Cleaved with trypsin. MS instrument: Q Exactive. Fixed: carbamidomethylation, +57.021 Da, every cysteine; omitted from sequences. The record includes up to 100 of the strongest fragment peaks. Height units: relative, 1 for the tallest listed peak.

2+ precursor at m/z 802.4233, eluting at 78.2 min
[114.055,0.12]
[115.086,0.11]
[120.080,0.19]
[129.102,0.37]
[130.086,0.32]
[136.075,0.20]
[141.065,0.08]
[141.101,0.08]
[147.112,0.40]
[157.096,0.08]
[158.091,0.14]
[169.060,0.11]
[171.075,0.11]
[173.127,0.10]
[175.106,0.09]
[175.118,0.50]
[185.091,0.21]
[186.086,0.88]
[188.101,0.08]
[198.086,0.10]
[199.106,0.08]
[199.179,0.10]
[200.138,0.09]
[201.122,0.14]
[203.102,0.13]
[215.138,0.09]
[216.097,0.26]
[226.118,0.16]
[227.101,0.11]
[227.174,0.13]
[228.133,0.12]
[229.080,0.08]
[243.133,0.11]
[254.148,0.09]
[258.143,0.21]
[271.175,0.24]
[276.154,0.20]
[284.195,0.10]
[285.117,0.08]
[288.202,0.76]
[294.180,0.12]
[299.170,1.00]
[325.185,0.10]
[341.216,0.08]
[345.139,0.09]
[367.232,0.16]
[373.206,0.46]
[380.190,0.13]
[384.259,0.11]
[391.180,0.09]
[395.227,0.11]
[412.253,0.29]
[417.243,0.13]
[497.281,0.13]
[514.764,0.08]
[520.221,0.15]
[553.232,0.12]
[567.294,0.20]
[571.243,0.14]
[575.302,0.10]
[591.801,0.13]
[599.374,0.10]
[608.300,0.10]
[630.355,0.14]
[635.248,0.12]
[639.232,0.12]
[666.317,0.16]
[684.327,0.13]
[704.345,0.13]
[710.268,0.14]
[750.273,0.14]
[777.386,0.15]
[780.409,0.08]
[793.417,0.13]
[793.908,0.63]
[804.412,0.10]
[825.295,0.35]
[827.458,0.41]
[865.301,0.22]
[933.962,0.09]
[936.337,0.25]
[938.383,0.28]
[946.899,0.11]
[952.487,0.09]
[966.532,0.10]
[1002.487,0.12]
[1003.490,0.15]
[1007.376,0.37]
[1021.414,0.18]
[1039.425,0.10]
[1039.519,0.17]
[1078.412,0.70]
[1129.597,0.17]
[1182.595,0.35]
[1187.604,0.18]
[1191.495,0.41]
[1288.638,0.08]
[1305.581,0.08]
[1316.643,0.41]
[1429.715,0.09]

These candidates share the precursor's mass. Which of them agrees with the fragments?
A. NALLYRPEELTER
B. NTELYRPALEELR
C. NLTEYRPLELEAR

B, that is, NTELYRPALEELR. b and y ions matched: 5 for A, 11 for B and 5 for C.

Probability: 0.99
Annotated peaks: 288.202 y2, 793.908 precursor-NH3^2, 175.118 y1, 1316.643 b11, 827.458 y7, 216.097 b2, 271.175 y2-NH3, 136.075 immonium Y, 1187.604 b10, 1129.597 y9-NH3, 777.386 b6, 630.355 y10^2, 158.091 y1-NH3, 380.190 b6-H2O^2, 793.417 precursor-H2O^2, 417.243 y3, 198.086 b2-H2O, 966.532 y8-NH3, 345.139 b3, 1429.715 b12, 188.101 a2, 1288.638 a11